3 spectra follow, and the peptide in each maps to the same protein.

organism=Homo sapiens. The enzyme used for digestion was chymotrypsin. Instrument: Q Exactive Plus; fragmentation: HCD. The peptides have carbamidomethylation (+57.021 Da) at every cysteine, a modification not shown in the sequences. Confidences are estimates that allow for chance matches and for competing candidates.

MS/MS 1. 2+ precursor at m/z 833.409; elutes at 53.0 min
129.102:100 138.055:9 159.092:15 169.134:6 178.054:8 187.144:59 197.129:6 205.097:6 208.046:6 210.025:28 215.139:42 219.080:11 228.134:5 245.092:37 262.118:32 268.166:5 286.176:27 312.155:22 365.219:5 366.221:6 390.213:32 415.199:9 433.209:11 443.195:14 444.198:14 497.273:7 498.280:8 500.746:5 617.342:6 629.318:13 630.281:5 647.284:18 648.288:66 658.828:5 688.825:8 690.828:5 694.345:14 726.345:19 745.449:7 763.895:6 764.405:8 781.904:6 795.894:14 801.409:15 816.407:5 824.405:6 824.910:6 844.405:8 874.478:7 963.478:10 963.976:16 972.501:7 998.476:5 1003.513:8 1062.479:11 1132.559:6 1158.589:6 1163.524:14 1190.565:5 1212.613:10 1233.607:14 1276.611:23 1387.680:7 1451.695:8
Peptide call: TLAM[Oxidation]TEEEKNIKWG
Match probability: 99%
Labelled peaks: {"W immonium": 159.092, "a2": 187.144, "b2-18": 197.129, "b2": 215.139, "int(AM[Oxidation])": 219.080, "int(NI)": 228.134, "y2": 262.118, "b3-18": 268.166, "b3": 286.176, "y3": 390.213, "b4-18": 415.199, "b4": 433.209, "y5": 617.342, "y11-64^2+": 658.828, "y11^2+": 690.828, "b12-17^2+": 694.345, "y12^2+": 726.345, "b13^2+": 795.894, "p-64^2+": 801.409, "p-18^2+": 824.405, "p-17^2+": 824.910, "y7": 874.478, "y8": 1003.513, "y9": 1132.559, "b10": 1163.524, "b11-64": 1212.613, "y10": 1233.607, "b11": 1276.611, "b12-17": 1387.680, "y12": 1451.695}

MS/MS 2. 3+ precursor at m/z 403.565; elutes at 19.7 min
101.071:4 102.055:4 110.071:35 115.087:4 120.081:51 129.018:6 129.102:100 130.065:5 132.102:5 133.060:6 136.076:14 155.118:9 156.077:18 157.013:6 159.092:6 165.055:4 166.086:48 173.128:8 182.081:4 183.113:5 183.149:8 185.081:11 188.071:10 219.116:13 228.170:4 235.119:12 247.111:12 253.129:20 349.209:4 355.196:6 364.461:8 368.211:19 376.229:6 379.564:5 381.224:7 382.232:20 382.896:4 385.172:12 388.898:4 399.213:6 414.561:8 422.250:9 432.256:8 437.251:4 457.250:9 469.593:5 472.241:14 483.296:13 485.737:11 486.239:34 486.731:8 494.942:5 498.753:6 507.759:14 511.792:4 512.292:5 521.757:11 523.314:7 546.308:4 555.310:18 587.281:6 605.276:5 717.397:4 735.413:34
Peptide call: VM[Oxidation]VKPGSIKPH
Match probability: 99%
Labelled peaks: {"H immonium": 110.071, "y1": 156.077, "b2-64": 183.113, "a2": 219.116, "y2-18": 235.119, "b2": 247.111, "y2": 253.129, "int(PGSI)": 355.196, "y7^2+": 368.211, "y3": 381.224, "p-64^3+": 382.232, "y8^2+": 432.256, "b4-17": 457.250, "int(PGSIK)": 483.296, "y10-64^2+": 523.314, "y10-18^2+": 546.308, "y10^2+": 555.310, "y7-18": 717.397, "y7": 735.413}

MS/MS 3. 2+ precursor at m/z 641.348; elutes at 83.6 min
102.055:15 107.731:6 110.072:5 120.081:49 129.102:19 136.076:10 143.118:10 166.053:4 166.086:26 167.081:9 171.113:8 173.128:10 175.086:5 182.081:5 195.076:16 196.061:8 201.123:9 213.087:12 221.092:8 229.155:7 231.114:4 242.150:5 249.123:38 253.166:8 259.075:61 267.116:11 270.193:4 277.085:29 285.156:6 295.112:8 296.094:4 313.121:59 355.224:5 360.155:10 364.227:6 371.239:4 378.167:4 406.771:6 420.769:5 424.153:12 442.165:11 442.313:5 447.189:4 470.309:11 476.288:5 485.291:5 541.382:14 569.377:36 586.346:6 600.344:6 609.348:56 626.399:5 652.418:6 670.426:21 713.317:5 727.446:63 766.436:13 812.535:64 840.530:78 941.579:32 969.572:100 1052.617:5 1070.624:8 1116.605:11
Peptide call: IRTVVTGIEM[Oxidation]F
Match probability: 99%
Labelled peaks: {"E immonium": 102.055, "F immonium": 120.081, "int(GI-28)": 143.118, "y1": 166.086, "int(GI)": 171.113, "int(TV-28)": 173.128, "int(TV)": 201.123, "y2-64": 249.123, "b2-17": 253.166, "int(EM[Oxidation]-18)": 259.075, "b2": 270.193, "int(EM[Oxidation])": 277.085, "y2-18": 295.112, "y2": 313.121, "b7-18^2+": 355.224, "b7^2+": 364.227, "b3": 371.239, "y3-64": 378.167, "b8^2+": 420.769, "y3-18": 424.153, "y3": 442.165, "a4": 442.313, "int(GIEM[Oxidation])": 447.189, "b4": 470.309, "b9-18^2+": 476.288, "b9^2+": 485.291, "a5": 541.382, "b5": 569.377, "p-64^2+": 609.348, "b6-18": 652.418, "b6": 670.426, "y6": 713.317, "b7": 727.446, "a8": 812.535, "b8": 840.530, "a9": 941.579, "b9": 969.572, "b10-64": 1052.617, "b10": 1116.605}

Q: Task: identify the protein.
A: Elongation factor Tu, mitochondrial (TUFM, P49411).

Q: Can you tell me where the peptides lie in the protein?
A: IRTVVTGIEMF (302-312), VMVKPGSIKPH (342-352), TLAMTEEEKNIKWG (442-455).

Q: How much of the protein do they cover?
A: 36/455 residues (8%).